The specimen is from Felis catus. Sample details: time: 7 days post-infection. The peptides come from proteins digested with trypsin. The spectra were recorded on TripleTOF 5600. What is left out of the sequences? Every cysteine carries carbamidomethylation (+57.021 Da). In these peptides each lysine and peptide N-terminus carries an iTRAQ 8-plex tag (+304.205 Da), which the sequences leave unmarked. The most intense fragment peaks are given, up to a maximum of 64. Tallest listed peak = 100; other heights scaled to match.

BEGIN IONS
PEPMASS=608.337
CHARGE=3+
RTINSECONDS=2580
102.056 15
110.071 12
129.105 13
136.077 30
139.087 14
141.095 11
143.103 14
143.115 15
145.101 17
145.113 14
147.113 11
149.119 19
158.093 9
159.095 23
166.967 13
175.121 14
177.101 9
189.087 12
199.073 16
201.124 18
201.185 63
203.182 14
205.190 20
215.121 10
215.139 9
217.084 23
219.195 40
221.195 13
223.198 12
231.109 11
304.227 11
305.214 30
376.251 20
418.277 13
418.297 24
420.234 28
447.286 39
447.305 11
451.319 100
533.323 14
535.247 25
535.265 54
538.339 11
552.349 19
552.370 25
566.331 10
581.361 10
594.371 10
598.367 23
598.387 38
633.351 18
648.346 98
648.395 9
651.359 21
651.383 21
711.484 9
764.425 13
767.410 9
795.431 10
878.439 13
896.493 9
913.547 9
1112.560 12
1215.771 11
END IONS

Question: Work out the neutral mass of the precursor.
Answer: Using (m/z − 1.00728) × 3, the mass is 1821.989 Da.

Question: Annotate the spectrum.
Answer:
m/z 102.056: immonium E
m/z 305.214: intact tag
m/z 420.234: b(1)
m/z 451.319: y(1)
m/z 535.265: b(2)
m/z 581.361: y(2)-NH3
m/z 598.387: y(2)
m/z 648.346: b(3)
m/z 711.484: y(3)
m/z 795.431: b(4)
m/z 878.439: b(5)-H2O
m/z 1112.560: b(7)

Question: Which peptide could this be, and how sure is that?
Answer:
1) DDLFTSEIFK	very high, 99%

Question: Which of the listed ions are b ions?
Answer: b1, b2, b3, b4 and b7.

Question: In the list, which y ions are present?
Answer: y1, y2 and y3.

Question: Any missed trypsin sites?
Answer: No, none.

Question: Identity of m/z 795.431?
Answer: mz=795.431; ion=b(4); description=the first 4 residues (DDLF), charge 1+